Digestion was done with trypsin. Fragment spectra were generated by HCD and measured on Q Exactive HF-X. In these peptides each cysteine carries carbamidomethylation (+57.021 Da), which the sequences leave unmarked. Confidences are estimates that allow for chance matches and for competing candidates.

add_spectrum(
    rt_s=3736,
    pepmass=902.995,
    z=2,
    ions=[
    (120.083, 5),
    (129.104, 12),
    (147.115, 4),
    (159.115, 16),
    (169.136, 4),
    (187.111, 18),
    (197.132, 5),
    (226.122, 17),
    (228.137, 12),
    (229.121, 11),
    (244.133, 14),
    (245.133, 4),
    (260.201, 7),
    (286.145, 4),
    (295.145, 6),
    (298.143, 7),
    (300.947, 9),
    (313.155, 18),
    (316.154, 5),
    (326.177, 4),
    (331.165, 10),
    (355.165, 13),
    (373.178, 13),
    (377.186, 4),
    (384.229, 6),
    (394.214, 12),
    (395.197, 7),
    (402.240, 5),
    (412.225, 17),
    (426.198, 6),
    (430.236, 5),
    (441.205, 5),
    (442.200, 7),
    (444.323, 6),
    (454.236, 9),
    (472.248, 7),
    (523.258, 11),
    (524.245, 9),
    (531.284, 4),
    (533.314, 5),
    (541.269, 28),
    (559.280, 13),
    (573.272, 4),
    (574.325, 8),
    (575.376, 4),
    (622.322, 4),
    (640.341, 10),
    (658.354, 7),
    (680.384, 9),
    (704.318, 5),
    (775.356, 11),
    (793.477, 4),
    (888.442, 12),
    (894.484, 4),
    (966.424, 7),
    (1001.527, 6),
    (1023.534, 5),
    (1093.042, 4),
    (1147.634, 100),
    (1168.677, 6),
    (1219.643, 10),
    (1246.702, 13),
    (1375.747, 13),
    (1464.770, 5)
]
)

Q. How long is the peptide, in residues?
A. The peptide is 17 residues long.

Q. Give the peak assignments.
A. [(147.115, "y1"), (260.201, "y2"), (444.323, "y4"), (793.477, "y7"), (1147.634, "y10"), (574.325, "y10++"), (1246.702, "y11"), (1375.747, "y12"), (187.111, "b2"), (244.133, "b3"), (331.165, "b4"), (430.236, "b5"), (559.280, "b6"), (658.354, "b7"), (129.104, "y1-H2O"), (226.122, "b3-H2O"), (313.155, "b4-H2O"), (412.225, "b5-H2O"), (541.269, "b6-H2O"), (640.341, "b7-H2O"), (159.115, "a2"), (402.240, "a5"), (531.284, "a6"), (894.484, "parent-NH3++"), (169.136, "int VP-CO"), (197.132, "int VP"), (229.121, "int VE"), (298.143, "int SVE-H2O"), (316.154, "int SVE"), (326.177, "int EVP"), (355.165, "int PQE"), (373.178, "int GSVE"), (454.236, "int EVPQ"), (573.272, "int PQEAF"), (704.318, "int PQEAFM"), (120.083, "imm(F)")]

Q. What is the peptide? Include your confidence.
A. SVGSVEVPQEAFMAILK
How sure: 99%
Close rivals: none close

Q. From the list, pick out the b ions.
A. b2, b3, b4, b5, b6 and b7.

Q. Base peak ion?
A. The peak at m/z 1147.634 is the ion y10, which here means the last 10 residues (PQEAFMAILK), charge 1+.

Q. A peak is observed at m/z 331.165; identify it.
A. Peak m/z 331.165 -> b4: the first 4 residues (SVGS), charge 1+.